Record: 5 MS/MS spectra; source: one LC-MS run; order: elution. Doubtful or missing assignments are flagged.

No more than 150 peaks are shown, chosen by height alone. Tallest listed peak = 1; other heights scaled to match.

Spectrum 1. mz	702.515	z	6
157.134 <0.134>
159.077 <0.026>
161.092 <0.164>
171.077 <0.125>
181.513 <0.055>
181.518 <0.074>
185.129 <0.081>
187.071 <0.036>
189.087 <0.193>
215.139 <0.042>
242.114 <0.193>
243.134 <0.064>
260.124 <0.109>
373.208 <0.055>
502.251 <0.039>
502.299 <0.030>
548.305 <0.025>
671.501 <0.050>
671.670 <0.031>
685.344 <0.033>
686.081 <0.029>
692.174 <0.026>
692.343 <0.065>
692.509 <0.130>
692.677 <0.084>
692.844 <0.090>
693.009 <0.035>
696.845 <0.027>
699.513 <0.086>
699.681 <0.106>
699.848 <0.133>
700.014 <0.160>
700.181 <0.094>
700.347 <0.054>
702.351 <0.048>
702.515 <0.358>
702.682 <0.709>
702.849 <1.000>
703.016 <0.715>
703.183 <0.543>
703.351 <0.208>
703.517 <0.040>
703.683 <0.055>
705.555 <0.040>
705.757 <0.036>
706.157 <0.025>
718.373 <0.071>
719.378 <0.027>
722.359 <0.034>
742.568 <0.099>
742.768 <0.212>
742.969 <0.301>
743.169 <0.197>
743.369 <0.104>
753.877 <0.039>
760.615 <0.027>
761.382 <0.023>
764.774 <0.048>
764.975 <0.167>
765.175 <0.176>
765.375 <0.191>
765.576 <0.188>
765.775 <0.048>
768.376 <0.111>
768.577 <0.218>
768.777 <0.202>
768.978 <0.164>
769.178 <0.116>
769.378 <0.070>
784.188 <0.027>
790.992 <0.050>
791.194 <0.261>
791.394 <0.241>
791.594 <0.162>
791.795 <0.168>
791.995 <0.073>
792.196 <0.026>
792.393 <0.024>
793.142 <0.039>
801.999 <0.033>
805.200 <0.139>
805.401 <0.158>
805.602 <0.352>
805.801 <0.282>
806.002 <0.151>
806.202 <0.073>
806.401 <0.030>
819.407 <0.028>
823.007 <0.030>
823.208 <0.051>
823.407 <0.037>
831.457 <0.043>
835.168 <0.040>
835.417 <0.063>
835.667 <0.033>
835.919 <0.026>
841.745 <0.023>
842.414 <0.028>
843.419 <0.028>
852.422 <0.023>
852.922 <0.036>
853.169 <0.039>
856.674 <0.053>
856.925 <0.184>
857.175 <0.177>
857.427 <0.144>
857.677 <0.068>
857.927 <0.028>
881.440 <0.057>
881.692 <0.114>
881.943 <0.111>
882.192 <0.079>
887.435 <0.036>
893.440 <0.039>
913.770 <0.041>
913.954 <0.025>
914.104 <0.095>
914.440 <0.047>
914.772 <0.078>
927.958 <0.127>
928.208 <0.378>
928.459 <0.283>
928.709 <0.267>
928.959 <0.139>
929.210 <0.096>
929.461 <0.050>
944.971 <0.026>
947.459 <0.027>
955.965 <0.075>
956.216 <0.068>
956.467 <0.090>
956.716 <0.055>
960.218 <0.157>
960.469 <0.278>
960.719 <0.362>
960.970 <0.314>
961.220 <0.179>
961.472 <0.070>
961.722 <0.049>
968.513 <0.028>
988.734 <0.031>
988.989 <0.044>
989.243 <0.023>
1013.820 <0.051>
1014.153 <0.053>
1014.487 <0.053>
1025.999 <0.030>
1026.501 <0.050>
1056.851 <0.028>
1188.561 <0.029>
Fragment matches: 502.299 -> y(4), 718.373 -> y(6) +TD, 831.457 -> y(7) +I, 968.513 -> y(8) +H, 685.344 -> y(11)(2+) +C[Carbamidomethyl]QL, 753.877 -> y(12)(2+) +H, 1025.999 -> y(16)(2+), 841.745 -> y(20)(3+), 913.770 -> y(22)(3+) +SE, 189.087 -> b(2) +TS, 260.124 -> b(3) +A, 373.208 -> b(4) +L, 502.251 -> b(5) +E, 171.077 -> b(2)-H2O, 242.114 -> b(3)-H2O, 1026.501 -> b(11)-H2O, 835.417 -> b(17)-H2O(2+), 161.092 -> a(2), 699.513 -> precursor-H2O(6+), 699.681 -> precursor-NH3(6+), 702.515 -> precursor(6+), 699.848 -> precursor-NH3(6+) iso1, 700.014 -> precursor-NH3(6+) iso2, 700.181 -> precursor-NH3(6+) iso3, 702.682 -> precursor(6+) iso1, 702.849 -> precursor(6+) iso2, 703.016 -> precursor(6+) iso3, 719.378 -> y(6) iso1, 835.919 -> b(17)-H2O(2+) iso1, 914.104 -> y(22)(3+) iso1, 914.440 -> y(22)(3+) iso2, 914.772 -> y(22)(3+) iso3
Peptide matches:
1) TSALEGEVSGLKAEVSENETKYHMLHC[Carbamidomethyl]QLHITDQNIK	90%
Molecular formula: C179H289N51O62S2
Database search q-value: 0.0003
Residues whose order the peaks leave open: T1-S2, G6-V15, S16-E17, N18-K21, Y22-L25, C27-L29, T32-D33, Q34-K37

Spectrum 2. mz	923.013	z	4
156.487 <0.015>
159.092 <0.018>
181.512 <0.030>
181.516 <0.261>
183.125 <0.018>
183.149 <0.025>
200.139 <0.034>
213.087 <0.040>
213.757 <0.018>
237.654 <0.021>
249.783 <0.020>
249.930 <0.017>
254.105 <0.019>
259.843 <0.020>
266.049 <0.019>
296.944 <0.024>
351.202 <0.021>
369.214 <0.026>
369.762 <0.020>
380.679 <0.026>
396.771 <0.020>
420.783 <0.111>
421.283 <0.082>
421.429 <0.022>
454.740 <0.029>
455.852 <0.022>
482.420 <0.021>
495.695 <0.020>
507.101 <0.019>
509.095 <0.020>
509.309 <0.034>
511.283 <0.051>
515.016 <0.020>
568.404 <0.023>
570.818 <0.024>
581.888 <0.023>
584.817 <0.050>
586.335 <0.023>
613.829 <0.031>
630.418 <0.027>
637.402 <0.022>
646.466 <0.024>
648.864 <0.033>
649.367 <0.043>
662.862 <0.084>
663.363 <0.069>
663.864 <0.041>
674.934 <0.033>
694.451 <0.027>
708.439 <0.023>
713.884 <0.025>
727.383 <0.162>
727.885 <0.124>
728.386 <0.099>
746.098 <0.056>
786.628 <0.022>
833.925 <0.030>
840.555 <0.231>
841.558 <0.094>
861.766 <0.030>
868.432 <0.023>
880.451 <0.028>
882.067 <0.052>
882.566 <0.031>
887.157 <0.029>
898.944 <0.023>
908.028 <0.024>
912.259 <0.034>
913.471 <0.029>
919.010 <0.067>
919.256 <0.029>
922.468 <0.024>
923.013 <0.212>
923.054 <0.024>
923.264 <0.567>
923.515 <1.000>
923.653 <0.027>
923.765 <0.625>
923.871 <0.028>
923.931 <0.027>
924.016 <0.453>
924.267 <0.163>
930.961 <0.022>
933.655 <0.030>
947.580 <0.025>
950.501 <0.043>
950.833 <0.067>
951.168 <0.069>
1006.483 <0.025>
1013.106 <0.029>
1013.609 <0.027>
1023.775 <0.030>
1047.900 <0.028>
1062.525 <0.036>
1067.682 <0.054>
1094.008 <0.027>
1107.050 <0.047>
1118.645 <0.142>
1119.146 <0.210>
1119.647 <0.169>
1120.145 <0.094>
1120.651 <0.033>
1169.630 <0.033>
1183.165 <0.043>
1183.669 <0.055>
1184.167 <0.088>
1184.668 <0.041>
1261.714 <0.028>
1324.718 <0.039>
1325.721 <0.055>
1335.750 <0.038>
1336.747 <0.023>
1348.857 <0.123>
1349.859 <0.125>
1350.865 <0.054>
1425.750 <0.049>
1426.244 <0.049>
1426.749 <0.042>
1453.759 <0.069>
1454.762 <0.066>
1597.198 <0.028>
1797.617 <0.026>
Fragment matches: 630.418 -> y(6), 840.555 -> y(8) +PI, 420.783 -> y(8)(2+), 1067.682 -> y(11) +GGL, 1348.857 -> y(14) +PLA, 674.934 -> y(14)(2+), 1118.645 -> y(22)(2+), 746.098 -> y(22)(3+), 1183.165 -> y(23)(2+) +E, 586.335 -> b(5), 454.740 -> b(8)(2+) +GHQ, 511.283 -> b(9)(2+) +L, 584.817 -> b(10)(2+) +F, 1324.718 -> b(12) +GV, 662.862 -> b(12)(2+), 1453.759 -> b(13) +E, 727.383 -> b(13)(2+), 898.944 -> b(16)(2+) +PDM, 1107.050 -> b(20)(2+), 950.501 -> b(27)(3+), 1006.483 -> b(18)-NH3(2+), 1062.525 -> b(19)-H2O(2+), 923.013 -> precursor(4+), 200.139 -> internal AK, 213.087 -> internal PD, 369.214 -> internal PIGT, 509.309 -> internal PLAGGL, 159.092 -> imm W, 421.283 -> y(8)(2+) iso1, 663.363 -> b(12)(2+) iso1, 663.864 -> b(12)(2+) iso2, 727.885 -> b(13)(2+) iso1, 728.386 -> b(13)(2+) iso2, 841.558 -> y(8) iso1, 923.264 -> precursor(4+) iso1, 923.515 -> precursor(4+) iso2, 923.765 -> precursor(4+) iso3, 950.833 -> b(27)(3+) iso1, 951.168 -> b(27)(3+) iso2, 1119.146 -> y(22)(2+) iso1, 1119.647 -> y(22)(2+) iso2, 1120.145 -> y(22)(2+) iso3, 1183.669 -> y(23)(2+) iso1, 1184.167 -> y(23)(2+) iso2, 1184.668 -> y(23)(2+) iso3, 1325.721 -> b(12) iso1, 1349.859 -> y(14) iso1, 1350.865 -> y(14) iso2, 1454.762 -> b(13) iso1
Peptide matches:
1) TGKLWGHQLFGVEPDMMTLAKPLAGGLPIGTVLLK	90%
Molecular formula: C171H278N42O44S2
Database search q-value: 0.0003
Residues whose order the peaks leave open: T1-W5, G6-Q8, G11-V12, P14-M16, M17-A20, P22-A24, G25-L27, P28-I29, G30-K35

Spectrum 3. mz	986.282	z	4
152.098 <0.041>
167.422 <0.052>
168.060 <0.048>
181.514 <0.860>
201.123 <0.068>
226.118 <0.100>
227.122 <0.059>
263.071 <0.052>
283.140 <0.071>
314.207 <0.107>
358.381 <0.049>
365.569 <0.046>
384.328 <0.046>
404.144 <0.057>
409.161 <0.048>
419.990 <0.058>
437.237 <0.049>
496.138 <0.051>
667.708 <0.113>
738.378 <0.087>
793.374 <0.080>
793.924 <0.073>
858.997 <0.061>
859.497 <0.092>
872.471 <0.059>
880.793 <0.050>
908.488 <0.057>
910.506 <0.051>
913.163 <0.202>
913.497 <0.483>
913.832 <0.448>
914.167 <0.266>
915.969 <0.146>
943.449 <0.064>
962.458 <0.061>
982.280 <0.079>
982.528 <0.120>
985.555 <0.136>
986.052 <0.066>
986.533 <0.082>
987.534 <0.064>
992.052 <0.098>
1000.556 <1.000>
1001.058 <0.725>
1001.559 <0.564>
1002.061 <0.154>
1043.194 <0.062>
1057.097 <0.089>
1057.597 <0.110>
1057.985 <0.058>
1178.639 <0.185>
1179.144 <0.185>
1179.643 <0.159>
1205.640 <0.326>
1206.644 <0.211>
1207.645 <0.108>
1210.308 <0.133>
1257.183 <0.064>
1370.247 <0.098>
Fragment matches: 858.997 -> y(15)(2+), 1000.556 -> y(18)(2+) +PAD, 1057.097 -> y(19)(2+) +L, 1178.639 -> y(21)(2+) +NE, 913.163 -> y(25)(3+), 1210.308 -> y(33)(3+), 201.123 -> b(2) +SI, 314.207 -> b(3) +L, 872.471 -> b(8), 1205.640 -> b(11) +LGY, 793.924 -> b(15)(2+), 226.118 -> internal PQ, 283.140 -> internal PQG, 859.497 -> y(15)(2+) iso1, 913.497 -> y(25)(3+) iso1, 913.832 -> y(25)(3+) iso2, 914.167 -> y(25)(3+) iso3, 1001.058 -> y(18)(2+) iso1, 1001.559 -> y(18)(2+) iso2, 1002.061 -> y(18)(2+) iso3, 1057.597 -> y(19)(2+) iso1, 1179.144 -> y(21)(2+) iso1, 1179.643 -> y(21)(2+) iso2, 1206.644 -> b(11) iso1, 1207.645 -> b(11) iso2
Peptide matches:
1) SILVDKSELGYPQGVNELPADTPFELRVEVLSVISK	60%

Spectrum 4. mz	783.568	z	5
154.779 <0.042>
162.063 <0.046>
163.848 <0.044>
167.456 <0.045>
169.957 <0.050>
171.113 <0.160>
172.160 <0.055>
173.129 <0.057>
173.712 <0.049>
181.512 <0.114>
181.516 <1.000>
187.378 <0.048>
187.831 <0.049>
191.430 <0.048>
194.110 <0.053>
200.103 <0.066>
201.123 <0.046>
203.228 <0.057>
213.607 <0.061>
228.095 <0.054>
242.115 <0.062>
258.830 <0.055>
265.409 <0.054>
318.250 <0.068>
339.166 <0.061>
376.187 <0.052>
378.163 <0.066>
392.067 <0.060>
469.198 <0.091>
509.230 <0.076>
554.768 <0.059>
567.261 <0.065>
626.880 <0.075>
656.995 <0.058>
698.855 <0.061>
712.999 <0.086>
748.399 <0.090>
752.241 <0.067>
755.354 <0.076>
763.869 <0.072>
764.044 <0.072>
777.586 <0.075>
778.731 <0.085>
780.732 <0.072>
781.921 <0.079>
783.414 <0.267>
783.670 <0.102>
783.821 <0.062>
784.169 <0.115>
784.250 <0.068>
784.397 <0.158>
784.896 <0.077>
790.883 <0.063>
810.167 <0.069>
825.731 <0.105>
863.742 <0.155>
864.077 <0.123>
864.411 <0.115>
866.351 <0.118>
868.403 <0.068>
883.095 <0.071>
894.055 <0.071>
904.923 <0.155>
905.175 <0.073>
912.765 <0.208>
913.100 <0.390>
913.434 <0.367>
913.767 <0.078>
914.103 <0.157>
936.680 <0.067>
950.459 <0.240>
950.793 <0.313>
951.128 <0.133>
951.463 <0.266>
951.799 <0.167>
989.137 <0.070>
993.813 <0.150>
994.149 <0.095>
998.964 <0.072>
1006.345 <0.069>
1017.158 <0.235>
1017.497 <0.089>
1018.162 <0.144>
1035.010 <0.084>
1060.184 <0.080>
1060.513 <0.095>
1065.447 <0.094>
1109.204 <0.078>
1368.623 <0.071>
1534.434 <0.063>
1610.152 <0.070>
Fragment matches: 748.399 -> y(6), 950.459 -> y(8) +SD, 998.964 -> y(17)(2+), 863.742 -> y(22)(3+), 912.765 -> y(23)(3+) +F, 171.113 -> b(2) +AV, 866.351 -> b(7), 1065.447 -> b(9) +AQ, 864.077 -> y(22)(3+) iso1, 864.411 -> y(22)(3+) iso2, 913.100 -> y(23)(3+) iso1, 913.434 -> y(23)(3+) iso2, 913.767 -> y(23)(3+) iso3, 951.463 -> y(8) iso1
Peptide matches:
1) AVEMC[Carbamidomethyl]FQAQLFDVLQHITDDM[Oxidation]TPEKSDPNLYNK	90%
Molecular formula: C170H261N43O57S3
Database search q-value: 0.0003
Residues whose order the peaks leave open: A1-V2, E3-Q7, A8-Q9, D12-H16, I17-K25, S26-D27, P28-K33

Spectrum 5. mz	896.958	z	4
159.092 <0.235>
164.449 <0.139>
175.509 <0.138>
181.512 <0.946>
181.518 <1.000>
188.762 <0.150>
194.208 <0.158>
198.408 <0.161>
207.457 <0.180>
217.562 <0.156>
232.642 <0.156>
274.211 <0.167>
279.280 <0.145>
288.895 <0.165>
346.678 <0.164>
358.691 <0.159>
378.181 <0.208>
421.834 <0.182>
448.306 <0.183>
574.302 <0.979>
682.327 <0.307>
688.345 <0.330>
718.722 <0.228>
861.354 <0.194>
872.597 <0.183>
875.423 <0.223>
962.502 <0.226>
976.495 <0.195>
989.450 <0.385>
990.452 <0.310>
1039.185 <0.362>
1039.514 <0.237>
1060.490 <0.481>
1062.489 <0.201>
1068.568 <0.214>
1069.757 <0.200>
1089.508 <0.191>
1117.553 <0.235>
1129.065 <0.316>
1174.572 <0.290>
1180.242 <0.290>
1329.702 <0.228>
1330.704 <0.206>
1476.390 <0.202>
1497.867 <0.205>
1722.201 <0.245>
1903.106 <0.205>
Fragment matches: 378.181 -> y(3) +C[Carbamidomethyl]AK, 574.302 -> y(5) +PV, 688.345 -> y(6) +N, 989.450 -> y(8) +DW, 1060.490 -> y(9) +A, 1329.702 -> b(13), 1068.568 -> b(21)-NH3(2+), 159.092 -> imm W, 990.452 -> y(8) iso1, 1330.704 -> b(13) iso1
Peptide matches:
1) LKDLDTAVFGPTAPGDTLQVLC[Carbamidomethyl]VLADWNPVC[Carbamidomethyl]AK	60%

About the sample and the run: Species: Chlamydomonas reinhardtii. Sample details: strain: CC-4422 (dhc1b-3, mt+); genotype: dhc1b-3 temperature-sensitive dynein-2 heavy chain mutant; material: cilia; treatment: 34 °C for 10 hours, in situ DSSO cross-linking; medium: Tris-acetate-phosphate (TAP); extract: DSSO cross-linked peptides, size exclusion chromatography fraction; fraction: SEC B2. Enzymatic digestion was performed using trypsin. For these measurements the instrument was Orbitrap Eclipse.